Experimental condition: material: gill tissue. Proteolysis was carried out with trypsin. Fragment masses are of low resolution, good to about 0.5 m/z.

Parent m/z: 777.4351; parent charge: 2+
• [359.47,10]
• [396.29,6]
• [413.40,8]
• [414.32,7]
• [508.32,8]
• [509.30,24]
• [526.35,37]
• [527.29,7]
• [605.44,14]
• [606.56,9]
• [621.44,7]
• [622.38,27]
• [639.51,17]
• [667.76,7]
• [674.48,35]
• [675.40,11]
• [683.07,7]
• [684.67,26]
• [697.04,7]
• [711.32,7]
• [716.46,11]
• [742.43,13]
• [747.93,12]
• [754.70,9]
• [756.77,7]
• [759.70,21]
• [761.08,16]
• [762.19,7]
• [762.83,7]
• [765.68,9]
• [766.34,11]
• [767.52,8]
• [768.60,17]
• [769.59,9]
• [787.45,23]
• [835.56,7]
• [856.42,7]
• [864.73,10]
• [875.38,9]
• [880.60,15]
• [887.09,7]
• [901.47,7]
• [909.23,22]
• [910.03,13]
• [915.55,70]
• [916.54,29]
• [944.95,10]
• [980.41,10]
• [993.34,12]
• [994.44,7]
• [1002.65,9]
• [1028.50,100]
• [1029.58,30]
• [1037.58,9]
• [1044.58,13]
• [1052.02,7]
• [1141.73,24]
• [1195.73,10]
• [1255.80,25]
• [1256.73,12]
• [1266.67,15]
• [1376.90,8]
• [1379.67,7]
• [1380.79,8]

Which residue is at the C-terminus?
Arginine (R).

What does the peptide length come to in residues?
A total of 14 residues.

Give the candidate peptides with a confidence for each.
ANINIIQIDEAALR (confident)

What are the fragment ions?
396.29 b(4)-NH3 | 413.40 b(4) or y(4)-NH3 | 508.32 b(5)-H2O | 509.30 b(5)-NH3 | 526.35 b(5) | 527.29 b(5) iso1 | 621.44 b(6)-H2O | 622.38 b(6)-NH3 | 639.51 b(6) | 674.48 y(6) | 675.40 y(6) iso1 | 767.52 b(7) | 768.60 precursor-H2O++ | 787.45 y(7) | 880.60 b(8) | 915.55 y(8) | 916.54 y(8) iso1 | 1028.50 y(9) | 1029.58 y(9) iso1 | 1141.73 y(10) | 1195.73 b(11) | 1255.80 y(11) | 1256.73 y(11) iso1 | 1266.67 b(12) | 1379.67 b(13)